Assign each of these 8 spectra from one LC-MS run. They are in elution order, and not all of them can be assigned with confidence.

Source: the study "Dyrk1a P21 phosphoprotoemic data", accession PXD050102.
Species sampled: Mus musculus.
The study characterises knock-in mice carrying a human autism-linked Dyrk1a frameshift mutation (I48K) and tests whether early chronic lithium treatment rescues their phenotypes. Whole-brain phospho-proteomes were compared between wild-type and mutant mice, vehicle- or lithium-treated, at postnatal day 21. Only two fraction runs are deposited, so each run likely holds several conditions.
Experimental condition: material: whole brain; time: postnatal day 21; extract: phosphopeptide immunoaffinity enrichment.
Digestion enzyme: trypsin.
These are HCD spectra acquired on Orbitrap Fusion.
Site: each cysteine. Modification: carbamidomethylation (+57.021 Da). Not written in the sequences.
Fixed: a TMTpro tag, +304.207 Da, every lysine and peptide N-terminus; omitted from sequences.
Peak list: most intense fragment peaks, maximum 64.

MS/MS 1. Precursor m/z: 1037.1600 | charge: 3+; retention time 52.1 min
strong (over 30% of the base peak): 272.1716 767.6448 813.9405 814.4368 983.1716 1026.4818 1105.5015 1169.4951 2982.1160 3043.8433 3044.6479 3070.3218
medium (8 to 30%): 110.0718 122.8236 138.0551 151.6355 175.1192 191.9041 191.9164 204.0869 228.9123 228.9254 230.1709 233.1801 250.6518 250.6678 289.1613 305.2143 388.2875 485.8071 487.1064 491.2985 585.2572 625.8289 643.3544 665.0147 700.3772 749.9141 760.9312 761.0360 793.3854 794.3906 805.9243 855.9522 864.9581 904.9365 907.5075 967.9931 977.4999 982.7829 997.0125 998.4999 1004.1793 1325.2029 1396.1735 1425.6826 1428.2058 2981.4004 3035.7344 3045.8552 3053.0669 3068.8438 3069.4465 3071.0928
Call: KYS[Phospho]NSDNVETIPNSGHM[Oxidation]EEPR via the M+1 peak
Conf.: 35%
Competing matches: KYSNS[Phospho]DNVETIPNSGHM[Oxidation]EEPR via the M+1 peak - 25%; anything else - 40%
Annotation for the first candidate: 175.1192 y1, 272.1716 y2, 1169.4951 y10, 585.2572 y10^2, 1105.5015 y10-CH4SO, 625.8289 b5-H2O^2, 643.3544 b6-H3PO4^2, 700.3772 b7-H3PO4^2, 749.9141 b8-H3PO4^2, 814.4368 b9-H3PO4^2, 864.9581 b10-H3PO4^2, 904.9365 b10-H2O^2, 1004.1793 prec-H3PO4^3, 110.0718 imm H, 305.2143 intact tag

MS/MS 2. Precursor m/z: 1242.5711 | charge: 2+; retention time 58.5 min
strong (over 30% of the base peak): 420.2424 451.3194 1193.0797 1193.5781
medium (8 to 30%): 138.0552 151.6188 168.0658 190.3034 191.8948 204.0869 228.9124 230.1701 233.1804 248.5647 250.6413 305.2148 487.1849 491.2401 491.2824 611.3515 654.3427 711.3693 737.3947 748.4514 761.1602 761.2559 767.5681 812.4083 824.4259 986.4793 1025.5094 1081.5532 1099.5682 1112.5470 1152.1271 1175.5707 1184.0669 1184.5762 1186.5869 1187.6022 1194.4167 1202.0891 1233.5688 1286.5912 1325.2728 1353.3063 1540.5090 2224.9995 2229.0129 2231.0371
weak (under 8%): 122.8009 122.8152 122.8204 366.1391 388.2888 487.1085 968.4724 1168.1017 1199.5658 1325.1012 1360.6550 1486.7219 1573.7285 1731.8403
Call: DAYGTSSLSSSSNSGS[Phospho]CK via the M+1 peak
Conf.: 90%
Competing matches: DAYGTSSLSSSSNS[Phospho]GSCK via the M+1 peak - 10%
Annotation for the first candidate: 451.3194 y1, 611.3515 y2, 420.2424 b1, 491.2824 b2, 654.3427 b3, 711.3693 b4, 812.4083 b5, 986.4793 b7, 1099.5682 b8, 1186.5869 b9, 1360.6550 b11, 737.3947 y4-H3PO4, 824.4259 y5-H3PO4, 1025.5094 y7-H3PO4, 1112.5470 y8-H3PO4, 1199.5658 y9-H3PO4, 1286.5912 y10-H3PO4, 1486.7219 y12-H3PO4, 1573.7285 y13-H3PO4, 1731.8403 y15-H3PO4, 968.4724 b7-H2O, 1081.5532 b8-H2O, 1193.0797 prec-H3PO4^2, 1233.5688 prec-NH3^2, 305.2148 intact tag, 1193.5781 prec-H3PO4^2 isotope

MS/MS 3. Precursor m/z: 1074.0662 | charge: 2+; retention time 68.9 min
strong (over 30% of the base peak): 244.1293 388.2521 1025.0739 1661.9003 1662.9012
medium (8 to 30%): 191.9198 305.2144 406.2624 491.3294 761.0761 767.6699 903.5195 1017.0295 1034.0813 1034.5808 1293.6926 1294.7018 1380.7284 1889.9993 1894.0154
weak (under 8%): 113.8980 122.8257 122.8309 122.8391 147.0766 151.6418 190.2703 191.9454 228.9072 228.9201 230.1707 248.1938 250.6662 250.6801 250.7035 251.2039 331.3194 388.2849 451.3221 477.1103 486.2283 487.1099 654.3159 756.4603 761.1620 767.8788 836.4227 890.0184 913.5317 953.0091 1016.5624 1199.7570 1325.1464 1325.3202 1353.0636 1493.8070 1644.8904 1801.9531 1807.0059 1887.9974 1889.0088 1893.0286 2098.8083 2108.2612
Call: T[Phospho]PALSPQRPLTTQQPQ
Conf.: 80%
Competing matches: anything else - 20%
Annotation: 147.0766 y1, 244.1293 y2, 1293.6926 y11, 1380.7284 y12, 1493.8070 y13, 1661.9003 y15, 486.2283 b1, 654.3159 b3, 756.4603 b5-H3PO4, 836.4227 b5-H2O, 903.5195 b14-H3PO4^2, 1025.0739 prec-H3PO4^2, 305.2144 intact tag, 1294.7018 y11 isotope, 1662.9012 y15 isotope

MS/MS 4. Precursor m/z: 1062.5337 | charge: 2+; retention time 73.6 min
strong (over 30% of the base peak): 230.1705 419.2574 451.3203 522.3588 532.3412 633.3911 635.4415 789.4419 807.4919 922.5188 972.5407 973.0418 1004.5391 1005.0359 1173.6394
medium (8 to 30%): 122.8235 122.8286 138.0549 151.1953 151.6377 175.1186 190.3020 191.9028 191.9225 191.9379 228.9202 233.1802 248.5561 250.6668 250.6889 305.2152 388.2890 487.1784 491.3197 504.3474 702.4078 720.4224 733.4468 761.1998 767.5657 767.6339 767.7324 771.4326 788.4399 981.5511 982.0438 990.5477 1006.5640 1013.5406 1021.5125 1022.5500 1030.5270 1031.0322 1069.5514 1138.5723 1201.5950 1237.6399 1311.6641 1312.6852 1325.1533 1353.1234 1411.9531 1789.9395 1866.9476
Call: NLTSS[Phospho]PAM[Oxidation]N[Deamidated]GDLAK
Conf.: 90%
Annotation: 451.3203 y1, 522.3588 y2, 635.4415 y3, 807.4919 y5, 922.5188 y6, 1069.5514 y7, 1237.6399 y9, 419.2574 b1, 532.3412 b2, 633.3911 b3, 720.4224 b4, 733.4468 y4-NH3, 1173.6394 y9-CH4SO, 702.4078 b4-H2O, 789.4419 b5-H3PO4, 504.3474 a2, 1013.5406 prec-H3PO4^2, 1030.5270 prec-CH4SO^2, 305.2152 intact tag

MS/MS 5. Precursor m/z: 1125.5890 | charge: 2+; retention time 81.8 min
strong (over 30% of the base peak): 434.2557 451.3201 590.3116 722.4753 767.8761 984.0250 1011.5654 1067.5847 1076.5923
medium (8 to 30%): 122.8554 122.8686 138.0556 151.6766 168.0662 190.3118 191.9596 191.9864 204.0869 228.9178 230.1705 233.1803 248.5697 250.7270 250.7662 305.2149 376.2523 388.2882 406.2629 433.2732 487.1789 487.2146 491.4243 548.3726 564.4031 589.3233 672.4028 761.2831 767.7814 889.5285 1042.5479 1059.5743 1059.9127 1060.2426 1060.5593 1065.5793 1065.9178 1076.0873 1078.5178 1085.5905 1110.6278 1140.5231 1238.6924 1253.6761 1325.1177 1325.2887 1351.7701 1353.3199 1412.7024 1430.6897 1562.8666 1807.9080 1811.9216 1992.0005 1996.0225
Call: Q[Deamidated]S[Phospho]SPNLQVSSDGTLK
Conf.: 85%
Competing matches: anything else - 15%
Annotation: 451.3201 y1, 564.4031 y2, 722.4753 y4, 1011.5654 y7, 1110.6278 y8, 1238.6924 y9, 1351.7701 y10, 1562.8666 y12, 434.2557 b1, 1140.5231 b7, 590.3116 b3-H3PO4, 1042.5479 b7-H3PO4, 1430.6897 b11-H3PO4, 406.2629 a1, 1076.5923 prec-H3PO4^2, 305.2149 intact tag

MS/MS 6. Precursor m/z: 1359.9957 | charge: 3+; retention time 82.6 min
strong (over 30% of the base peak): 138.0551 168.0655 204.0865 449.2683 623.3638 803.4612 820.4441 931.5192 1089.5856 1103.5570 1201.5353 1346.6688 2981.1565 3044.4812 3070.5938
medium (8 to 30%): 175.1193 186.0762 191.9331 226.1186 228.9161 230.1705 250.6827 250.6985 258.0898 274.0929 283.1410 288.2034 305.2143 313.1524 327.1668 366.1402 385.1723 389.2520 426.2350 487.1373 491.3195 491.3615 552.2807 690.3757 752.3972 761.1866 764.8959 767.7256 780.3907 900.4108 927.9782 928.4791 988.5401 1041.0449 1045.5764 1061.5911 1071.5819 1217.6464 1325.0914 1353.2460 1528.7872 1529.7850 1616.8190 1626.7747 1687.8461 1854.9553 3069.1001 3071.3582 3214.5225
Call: GSPGSIQGTPCPGTQLGPQPAASPSQLPADQS[Phospho]PHTLR via the M+1 peak
Conf.: 90%
Annotation: 175.1193 y1, 288.2034 y2, 389.2520 y3, 623.3638 y5, 1201.5353 y10, 1626.7747 y14, 449.2683 b2, 690.3757 b5, 803.4612 b6, 931.5192 b7, 988.5401 b8, 1089.5856 b9, 1346.6688 b11, 820.4441 y7-H3PO4, 900.4108 y7-H2O, 1103.5570 y10-H3PO4, 552.2807 y10-H3PO4^2, 1528.7872 y14-H3PO4, 764.8959 y14-H3PO4^2, 1854.9553 y18-H3PO4, 927.9782 y18-H3PO4^2, 1071.5819 b9-H2O, 1061.5911 a9, 226.1186 PQ internal, 258.0898 PC internal, 283.1410 GPQ internal, 313.1524 PSQ internal, 327.1668 PAAS internal, 426.2350 PSQL internal, 305.2143 intact tag, 928.4791 y18-H3PO4^2 isotope, 1529.7850 y14-H3PO4 isotope

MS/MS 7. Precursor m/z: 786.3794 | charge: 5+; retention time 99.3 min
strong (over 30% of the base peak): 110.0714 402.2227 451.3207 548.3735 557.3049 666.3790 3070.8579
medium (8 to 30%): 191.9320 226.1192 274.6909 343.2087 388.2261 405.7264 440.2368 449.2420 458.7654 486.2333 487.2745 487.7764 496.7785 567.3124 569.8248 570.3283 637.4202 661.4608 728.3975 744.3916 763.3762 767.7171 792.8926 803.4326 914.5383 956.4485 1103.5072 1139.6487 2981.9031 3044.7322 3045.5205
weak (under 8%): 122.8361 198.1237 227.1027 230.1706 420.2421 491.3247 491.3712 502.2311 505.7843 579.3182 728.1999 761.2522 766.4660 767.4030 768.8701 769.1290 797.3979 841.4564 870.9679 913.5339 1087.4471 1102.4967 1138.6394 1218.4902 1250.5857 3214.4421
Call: DFVHLGAS[Phospho]PDTNGKS[Phospho]SLPHS[Phospho]QENLPK
Conf.: 20%
Competing matches: DFVHLGAS[Phospho]PDTNGKSS[Phospho]LPHS[Phospho]QENLPK - 20%; DFVHLGAS[Phospho]PDTNGKS[Phospho]S[Phospho]LPHSQENLPK - 15%; DFVHLGAS[Phospho]PDT[Phospho]NGKSSLPHS[Phospho]QENLPK - 10%; anything else - 35%
Annotation for the first candidate: 451.3207 y1, 548.3735 y2, 274.6909 y2^2, 661.4608 y3, 420.2421 b1, 567.3124 b2, 666.3790 b3, 803.4326 b4, 402.2227 b4^2, 458.7654 b5^2, 487.2745 b6^2, 557.3049 b8-H3PO4^2, 110.0714 imm H, 487.7764 b6^2 isotope

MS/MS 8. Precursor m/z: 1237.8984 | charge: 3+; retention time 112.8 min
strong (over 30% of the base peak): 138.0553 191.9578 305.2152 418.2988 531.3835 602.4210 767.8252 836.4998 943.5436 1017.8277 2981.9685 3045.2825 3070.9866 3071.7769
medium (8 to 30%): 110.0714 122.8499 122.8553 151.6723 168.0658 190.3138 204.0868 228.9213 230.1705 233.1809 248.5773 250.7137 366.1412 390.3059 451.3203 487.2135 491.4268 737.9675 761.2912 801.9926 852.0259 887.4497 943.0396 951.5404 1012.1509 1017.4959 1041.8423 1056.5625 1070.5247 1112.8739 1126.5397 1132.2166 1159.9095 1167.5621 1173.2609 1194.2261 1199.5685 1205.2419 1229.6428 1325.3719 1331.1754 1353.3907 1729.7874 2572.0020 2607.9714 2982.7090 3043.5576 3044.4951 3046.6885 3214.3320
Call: LLAPEDVKQS[Phospho]PDEFCHSDFEDASQGSD
Conf.: 50%
Competing matches: LLAPEDVKQSPDEFCHSDFEDAS[Phospho]QGSD - 20%; LLAPEDVKQSPDEFCHS[Phospho]DFEDASQGSD - 15%; LLAPEDVKQSPDEFCHSDFEDASQGS[Phospho]D - 5%
Annotation for the first candidate: 418.2988 b1, 531.3835 b2, 602.4210 b3, 943.5436 b6, 737.9675 b8^2, 801.9926 b9^2, 836.4998 b10-H3PO4^2, 390.3059 a1, 1205.2419 prec-H3PO4^3, 110.0714 imm H, 305.2152 intact tag